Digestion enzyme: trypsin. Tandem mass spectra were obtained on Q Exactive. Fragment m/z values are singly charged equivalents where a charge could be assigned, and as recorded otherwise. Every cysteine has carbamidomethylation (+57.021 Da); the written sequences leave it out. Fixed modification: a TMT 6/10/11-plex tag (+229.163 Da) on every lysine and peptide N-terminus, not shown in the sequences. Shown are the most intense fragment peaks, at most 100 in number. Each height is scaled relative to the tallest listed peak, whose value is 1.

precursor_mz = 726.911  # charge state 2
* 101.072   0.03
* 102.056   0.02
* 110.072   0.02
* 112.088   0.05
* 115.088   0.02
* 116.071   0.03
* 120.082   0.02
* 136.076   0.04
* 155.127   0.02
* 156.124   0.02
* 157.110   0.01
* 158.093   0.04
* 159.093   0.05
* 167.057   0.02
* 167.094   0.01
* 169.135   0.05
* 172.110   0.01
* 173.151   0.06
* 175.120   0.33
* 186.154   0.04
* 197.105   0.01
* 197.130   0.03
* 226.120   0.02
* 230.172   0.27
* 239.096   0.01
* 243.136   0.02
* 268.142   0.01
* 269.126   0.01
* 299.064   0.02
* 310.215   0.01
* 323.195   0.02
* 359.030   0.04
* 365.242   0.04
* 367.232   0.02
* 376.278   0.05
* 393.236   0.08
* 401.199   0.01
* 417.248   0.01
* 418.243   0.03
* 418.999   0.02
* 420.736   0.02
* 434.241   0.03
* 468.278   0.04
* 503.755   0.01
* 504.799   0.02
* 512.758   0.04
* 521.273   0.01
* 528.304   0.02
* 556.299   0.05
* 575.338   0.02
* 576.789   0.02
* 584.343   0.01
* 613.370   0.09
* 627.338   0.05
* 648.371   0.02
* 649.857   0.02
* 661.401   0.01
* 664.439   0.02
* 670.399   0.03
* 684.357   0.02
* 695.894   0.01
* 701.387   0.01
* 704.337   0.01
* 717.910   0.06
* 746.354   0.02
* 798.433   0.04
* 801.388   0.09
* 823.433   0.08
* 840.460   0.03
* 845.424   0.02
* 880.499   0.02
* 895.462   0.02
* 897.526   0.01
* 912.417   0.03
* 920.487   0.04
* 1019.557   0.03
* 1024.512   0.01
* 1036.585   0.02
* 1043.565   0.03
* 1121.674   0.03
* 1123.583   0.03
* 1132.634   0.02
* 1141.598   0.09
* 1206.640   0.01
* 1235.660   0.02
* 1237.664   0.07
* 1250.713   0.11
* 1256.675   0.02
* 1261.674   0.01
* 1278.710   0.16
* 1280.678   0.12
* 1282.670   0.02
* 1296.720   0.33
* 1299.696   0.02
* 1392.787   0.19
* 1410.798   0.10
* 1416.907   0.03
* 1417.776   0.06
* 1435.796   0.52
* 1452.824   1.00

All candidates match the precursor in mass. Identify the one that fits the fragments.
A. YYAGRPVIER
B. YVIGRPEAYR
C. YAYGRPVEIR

A: YYAGRPVIER. Count of matched b and y ions: 13 for A, 3 for B and 10 for C.

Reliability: 0.99
Peak annotations: 102.06 = imm E, 112.09 = imm R-NH3, 136.08 = imm Y, 157.11 = y1-H2O+, 158.09 = y1-NH3+, 175.12 = y1+, 230.17 = cleaved tag, 310.22 = int. PVI, 365.24 = a1+, 393.24 = b1+, 417.25 = y3+, 420.74 = b5++, 528.30 = a2+, 556.30 = b2+, 575.34 = b8++, 613.37 = y5+, 627.34 = b3+, 684.36 = b4+, 717.91 = prec-H2O++, 823.43 = b5-NH3+, 840.46 = b5+, 880.50 = y8-NH3+, 897.53 = y8+, 920.49 = b6-NH3+, 1019.56 = b7-NH3+, 1036.59 = b7+, 1043.57 = y9-NH3+, 1132.63 = b8-NH3+, 1250.71 = a9+, 1261.67 = b9-NH3+, 1278.71 = b9+, 1452.82 = prec+